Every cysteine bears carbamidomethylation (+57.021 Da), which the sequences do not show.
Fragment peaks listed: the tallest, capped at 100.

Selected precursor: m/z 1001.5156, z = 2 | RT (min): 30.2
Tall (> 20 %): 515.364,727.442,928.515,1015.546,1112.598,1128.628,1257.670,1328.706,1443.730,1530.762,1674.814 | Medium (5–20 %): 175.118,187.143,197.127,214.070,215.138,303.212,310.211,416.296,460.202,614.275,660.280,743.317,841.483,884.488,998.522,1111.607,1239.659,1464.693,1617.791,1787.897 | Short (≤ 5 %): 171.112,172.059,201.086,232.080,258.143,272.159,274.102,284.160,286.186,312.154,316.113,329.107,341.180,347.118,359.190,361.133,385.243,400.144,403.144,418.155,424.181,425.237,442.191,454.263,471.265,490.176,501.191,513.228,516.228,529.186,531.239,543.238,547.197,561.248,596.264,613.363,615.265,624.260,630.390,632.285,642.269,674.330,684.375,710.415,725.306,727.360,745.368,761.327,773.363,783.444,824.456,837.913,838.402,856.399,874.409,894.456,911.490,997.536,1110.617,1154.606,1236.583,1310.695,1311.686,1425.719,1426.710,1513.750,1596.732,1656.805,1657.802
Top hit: ITLGSSDAEISSNPDVIKR
Estimated confidence: high, 99%
Runners-up: none
PTMs: none; Intensity explained: 79%; Backbone bonds with an ion: 17 of 18; Species: Flavobacterium johnsoniae; Stretches of unproven order: I1-T2
Annotated peaks: [(171.112, "int. LG"), (175.118, "y1+"), (187.143, "a2+"), (197.127, "b2-H2O+"), (201.086, "int. AE"), (215.138, "b2+"), (258.143, "int. LGS"), (272.159, "int. TLG"), (274.102, "int. SDA"), (286.186, "y2-NH3+"), (303.212, "y2+"), (310.211, "b3-H2O+"), (312.154, "int. PDV"), (316.113, "int. DAE"), (347.118, "int. GSSD"), (359.190, "int. TLGS"), (361.133, "int. SSDA"), (385.243, "b4+"), (403.144, "int. SDAE"), (416.296, "y3+"), (425.237, "int. PDVI"), (454.263, "b5-H2O+"), (515.364, "y4+"), (613.363, "y5-NH3+"), (630.390, "y5+"), (674.330, "b7+"), (710.415, "y6-NH3+"), (727.360, "b8-H2O+"), (727.442, "y6+"), (745.368, "b8+"), (824.456, "y7-NH3+"), (837.913, "y16++"), (841.483, "y7+"), (856.399, "b9-H2O+"), (874.409, "b9+"), (894.456, "y17++"), (911.490, "y8-NH3+"), (928.515, "y8+"), (997.536, "y9-H2O+"), (998.522, "y9-NH3+"), (1015.546, "y9+"), (1110.617, "y10-H2O+"), (1111.607, "y10-NH3+"), (1128.628, "y10+"), (1239.659, "y11-H2O+"), (1257.670, "y11+"), (1310.695, "y12-H2O+"), (1311.686, "y12-NH3+"), (1328.706, "y12+"), (1425.719, "y13-H2O+"), (1426.710, "y13-NH3+"), (1443.730, "y13+"), (1513.750, "y14-NH3+"), (1530.762, "y14+"), (1617.791, "y15+"), (1656.805, "y16-H2O+"), (1657.802, "y16-NH3+"), (1674.814, "y16+"), (1787.897, "y17+")]

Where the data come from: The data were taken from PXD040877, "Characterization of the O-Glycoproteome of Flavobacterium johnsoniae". Species of origin: Flavobacterium johnsoniae UW101. Proteins were proteolysed with trypsin. What were the spectra measured on? Orbitrap Fusion Lumos.